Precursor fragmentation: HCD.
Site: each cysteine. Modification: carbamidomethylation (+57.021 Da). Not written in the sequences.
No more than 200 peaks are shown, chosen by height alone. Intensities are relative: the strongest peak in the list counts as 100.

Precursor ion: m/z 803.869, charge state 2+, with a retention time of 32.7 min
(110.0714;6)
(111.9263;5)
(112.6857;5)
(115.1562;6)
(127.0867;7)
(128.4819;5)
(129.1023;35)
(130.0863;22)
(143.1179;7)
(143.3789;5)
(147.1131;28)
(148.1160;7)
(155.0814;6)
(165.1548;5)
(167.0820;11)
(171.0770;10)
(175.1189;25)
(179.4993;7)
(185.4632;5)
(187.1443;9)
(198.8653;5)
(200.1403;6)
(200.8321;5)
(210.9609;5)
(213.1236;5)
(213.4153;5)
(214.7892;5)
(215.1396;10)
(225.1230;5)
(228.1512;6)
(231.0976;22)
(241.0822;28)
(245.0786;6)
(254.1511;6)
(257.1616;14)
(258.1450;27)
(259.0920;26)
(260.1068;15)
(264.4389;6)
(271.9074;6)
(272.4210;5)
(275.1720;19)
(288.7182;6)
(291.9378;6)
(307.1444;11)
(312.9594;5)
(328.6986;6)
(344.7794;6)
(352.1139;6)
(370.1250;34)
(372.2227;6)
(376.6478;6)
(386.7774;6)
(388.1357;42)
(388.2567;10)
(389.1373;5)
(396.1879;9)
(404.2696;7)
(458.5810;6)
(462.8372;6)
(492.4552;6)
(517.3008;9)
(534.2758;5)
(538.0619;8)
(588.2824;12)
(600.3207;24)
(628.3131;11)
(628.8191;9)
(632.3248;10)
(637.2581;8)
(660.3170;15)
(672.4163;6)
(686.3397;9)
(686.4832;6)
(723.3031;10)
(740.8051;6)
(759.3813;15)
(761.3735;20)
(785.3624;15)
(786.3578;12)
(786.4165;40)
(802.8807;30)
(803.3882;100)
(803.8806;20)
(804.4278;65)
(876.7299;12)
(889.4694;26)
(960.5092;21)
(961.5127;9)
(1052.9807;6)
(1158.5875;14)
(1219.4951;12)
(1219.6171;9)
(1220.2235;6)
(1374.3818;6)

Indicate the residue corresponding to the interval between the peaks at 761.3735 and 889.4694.
That is a gap of 128.0959, so it matches lysine (K) (residue mass 128.0950).

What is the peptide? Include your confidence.
EEEMQAKEDELQK (secure)

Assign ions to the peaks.
129.1023 (y1-H2O) | 130.0863 (y1-NH3) | 147.1131 (y1) | 148.1160 (y1 iso1) | 231.0976 (a2) | 241.0822 (b2-H2O) | 257.1616 (y2-H2O) | 258.1450 (y2-NH3) | 259.0920 (b2) | 275.1720 (y2) | 370.1250 (b3-H2O) | 388.1357 (b3) | 388.2567 (y3) | 389.1373 (b3 iso1) | 517.3008 (y4) | 632.3248 (y5) | 761.3735 (y6) | 889.4694 (y7) | 960.5092 (y8) | 961.5127 (y8 iso1) | 1219.4951 (b10) | 1219.6171 (y10)

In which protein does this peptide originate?
Myosin-11 (MYH11, P35749), residues 851 to 863.

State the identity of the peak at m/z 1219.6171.
m/z 1219.6171 corresponds to y10, i.e. the last 10 residues (MQAKEDELQK), charge 1+.

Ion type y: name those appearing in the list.
y1, y2, y3, y4, y5, y6, y7, y8 and y10.

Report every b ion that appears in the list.
b2, b3 and b10.